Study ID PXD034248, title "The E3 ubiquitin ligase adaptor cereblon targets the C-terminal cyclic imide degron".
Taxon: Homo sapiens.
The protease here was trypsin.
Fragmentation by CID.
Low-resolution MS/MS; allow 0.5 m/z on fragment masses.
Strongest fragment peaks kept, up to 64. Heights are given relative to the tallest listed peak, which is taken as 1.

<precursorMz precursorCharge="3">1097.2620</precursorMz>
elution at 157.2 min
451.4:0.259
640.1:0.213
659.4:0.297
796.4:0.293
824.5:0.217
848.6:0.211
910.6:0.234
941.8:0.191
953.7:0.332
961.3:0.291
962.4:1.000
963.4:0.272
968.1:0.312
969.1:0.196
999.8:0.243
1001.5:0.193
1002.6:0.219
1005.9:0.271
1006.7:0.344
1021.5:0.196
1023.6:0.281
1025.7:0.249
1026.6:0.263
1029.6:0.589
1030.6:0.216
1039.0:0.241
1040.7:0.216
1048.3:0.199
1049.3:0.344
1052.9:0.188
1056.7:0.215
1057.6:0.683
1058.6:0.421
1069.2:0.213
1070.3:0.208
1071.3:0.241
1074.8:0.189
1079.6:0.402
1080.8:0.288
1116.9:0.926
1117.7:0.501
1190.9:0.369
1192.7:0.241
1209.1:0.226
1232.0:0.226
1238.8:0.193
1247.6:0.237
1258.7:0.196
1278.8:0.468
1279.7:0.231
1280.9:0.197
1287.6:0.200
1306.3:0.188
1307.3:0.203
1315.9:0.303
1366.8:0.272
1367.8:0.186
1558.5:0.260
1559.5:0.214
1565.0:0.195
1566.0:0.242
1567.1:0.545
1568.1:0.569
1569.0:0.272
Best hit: (tmtpro)-QLLHNFPPDQLTSSGAPFWSGPK(tmtpro)R via the M+1 peak [0.60]; (tmtpro)-QLLHNFPPDQ(deam)LTSSGAPFWSGPK(tmtpro)R [0.20]; something else [0.20]
Precursor neutral mass: 3288.764 Da (M+1 peak)
Peak assignments (first sequence): y15 2+ 962.4; y18 2+ 1116.9; b6 1057.6; y8 1278.8; b6 M+1 1058.6; y21 2+ 1315.9; b3 659.4; b4 796.4; b9 1366.8; y20 2+ 1247.6; b5 910.6; y8 M+1 1279.7; y8 2+ 640.1; y5 848.6; b9 M+1 1367.8